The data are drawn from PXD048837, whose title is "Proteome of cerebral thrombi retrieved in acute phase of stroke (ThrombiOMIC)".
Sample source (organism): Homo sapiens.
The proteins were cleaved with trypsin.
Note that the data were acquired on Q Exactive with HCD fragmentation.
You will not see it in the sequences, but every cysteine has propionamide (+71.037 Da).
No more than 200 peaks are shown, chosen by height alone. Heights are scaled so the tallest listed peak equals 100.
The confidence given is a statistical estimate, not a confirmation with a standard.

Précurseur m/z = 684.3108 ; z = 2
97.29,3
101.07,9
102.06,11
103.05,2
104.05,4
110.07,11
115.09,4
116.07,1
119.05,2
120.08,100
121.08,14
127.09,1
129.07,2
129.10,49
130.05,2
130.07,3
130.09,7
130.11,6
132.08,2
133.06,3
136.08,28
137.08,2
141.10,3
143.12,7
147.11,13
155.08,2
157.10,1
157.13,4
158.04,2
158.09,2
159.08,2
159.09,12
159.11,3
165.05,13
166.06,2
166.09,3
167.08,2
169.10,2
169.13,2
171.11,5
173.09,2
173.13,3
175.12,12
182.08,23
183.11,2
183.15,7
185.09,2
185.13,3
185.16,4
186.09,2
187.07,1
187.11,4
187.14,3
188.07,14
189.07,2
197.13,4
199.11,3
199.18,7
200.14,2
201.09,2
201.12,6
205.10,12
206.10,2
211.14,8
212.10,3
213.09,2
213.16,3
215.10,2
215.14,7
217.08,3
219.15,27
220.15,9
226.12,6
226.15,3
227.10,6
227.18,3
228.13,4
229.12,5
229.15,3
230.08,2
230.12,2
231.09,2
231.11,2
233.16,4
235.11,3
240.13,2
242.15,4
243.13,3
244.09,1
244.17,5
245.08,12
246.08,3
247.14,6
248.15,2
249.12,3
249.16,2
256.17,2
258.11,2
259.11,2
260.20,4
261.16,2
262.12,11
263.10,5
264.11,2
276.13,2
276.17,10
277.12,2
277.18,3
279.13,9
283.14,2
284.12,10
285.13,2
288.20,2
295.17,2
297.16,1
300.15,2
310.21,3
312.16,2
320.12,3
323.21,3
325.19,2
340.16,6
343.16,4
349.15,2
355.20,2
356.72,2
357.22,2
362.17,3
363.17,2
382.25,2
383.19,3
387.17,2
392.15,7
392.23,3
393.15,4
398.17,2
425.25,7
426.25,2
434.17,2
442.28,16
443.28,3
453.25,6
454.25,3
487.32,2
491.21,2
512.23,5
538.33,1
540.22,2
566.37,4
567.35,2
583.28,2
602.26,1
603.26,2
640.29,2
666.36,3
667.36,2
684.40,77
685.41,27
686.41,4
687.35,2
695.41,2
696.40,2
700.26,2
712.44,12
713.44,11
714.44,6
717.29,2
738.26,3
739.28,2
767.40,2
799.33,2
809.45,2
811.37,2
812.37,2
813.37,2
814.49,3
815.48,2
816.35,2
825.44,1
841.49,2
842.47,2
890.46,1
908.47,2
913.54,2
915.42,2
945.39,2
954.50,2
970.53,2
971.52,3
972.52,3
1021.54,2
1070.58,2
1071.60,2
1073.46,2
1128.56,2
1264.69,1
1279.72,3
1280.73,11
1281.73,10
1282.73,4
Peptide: DGFNPADVEAGLY - 0.30
Precursor neutral mass: 1366.607 Da
Assigned peaks: 102.06 imm(E); 120.08 imm(F); 121.08 imm(F) isotope; 136.08 imm(Y); 137.08 imm(Y) isotope; 182.08 y1; 242.15 int(AGL); 258.11 int(EAG); 283.14 int(NPA); 284.12 int(PAD); 285.13 int(PAD) isotope; 295.17 y2; 300.15 int(VEA); 320.12 b3; 383.19 int(PADV); 398.17 int(NPAD); 434.17 b4; 512.23 int(PADVE); 602.26 b6; 700.26 b7-NH3; 717.29 b7; 799.33 b8-NH3; 816.35 b8; 945.39 b9; 1073.46 b11